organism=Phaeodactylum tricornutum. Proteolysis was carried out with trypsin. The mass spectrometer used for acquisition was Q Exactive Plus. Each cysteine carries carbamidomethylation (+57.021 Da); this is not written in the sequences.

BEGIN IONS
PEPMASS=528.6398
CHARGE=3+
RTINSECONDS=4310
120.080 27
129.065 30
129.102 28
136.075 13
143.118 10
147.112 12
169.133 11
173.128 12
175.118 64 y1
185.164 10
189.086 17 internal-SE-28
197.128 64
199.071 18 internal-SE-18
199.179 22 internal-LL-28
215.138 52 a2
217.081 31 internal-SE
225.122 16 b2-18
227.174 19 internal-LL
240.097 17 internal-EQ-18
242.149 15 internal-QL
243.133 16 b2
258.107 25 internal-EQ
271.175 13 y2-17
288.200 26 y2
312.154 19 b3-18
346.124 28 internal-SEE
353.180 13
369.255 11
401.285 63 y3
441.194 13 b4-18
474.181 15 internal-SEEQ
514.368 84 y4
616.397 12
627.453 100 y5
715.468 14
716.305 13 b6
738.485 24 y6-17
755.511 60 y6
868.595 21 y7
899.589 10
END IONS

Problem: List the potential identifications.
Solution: EISEEQLQLLLLR (0.99)

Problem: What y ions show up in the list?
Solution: y1, y2, y3, y4, y5, y6 and y7.